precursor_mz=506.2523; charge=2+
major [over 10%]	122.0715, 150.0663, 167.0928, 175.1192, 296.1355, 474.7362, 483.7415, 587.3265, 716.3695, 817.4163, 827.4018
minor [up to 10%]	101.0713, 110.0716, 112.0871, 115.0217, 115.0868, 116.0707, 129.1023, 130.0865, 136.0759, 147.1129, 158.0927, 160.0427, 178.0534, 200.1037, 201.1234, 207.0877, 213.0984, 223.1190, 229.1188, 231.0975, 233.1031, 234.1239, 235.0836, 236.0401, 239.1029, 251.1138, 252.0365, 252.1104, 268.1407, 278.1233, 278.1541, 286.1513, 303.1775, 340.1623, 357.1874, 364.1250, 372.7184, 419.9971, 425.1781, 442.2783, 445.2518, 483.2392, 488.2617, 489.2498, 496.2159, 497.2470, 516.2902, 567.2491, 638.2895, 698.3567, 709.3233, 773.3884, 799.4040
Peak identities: {"175.12": "y1", "303.18": "y2", "445.25": "y4", "516.29": "y5", "587.33": "y6", "716.37": "y7", "817.42": "y8", "296.14": "b2", "425.18": "b3", "496.22": "b4", "567.25": "b5", "638.29": "b6", "709.32": "b7", "158.09": "y1-NH3", "286.15": "y2-NH3", "357.19": "y3-NH3", "698.36": "y7-H2O", "799.40": "y8-H2O", "278.12": "b2-H2O", "167.09": "a1", "268.14": "a2", "497.25": "precursor-H2O++", "200.10": "internal AQ", "231.10": "internal TE", "101.07": "Imm-Q", "110.07": "Imm-H", "112.09": "Imm-R-NH3"}
Peptide call: H(+57.02)TEAAAAQR 70%; or (+57.02)-HTEAAAAQR 20%
Too few site-determining ions to place the modification firmly.
Protein's organism: Mus musculus

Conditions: The sample was obtained from Mus musculus. Conditions of this sample: strain: NIH3T3; material: cells; time: 9 hours. The protease used was trypsin. The instrument in this experiment was Q Exactive.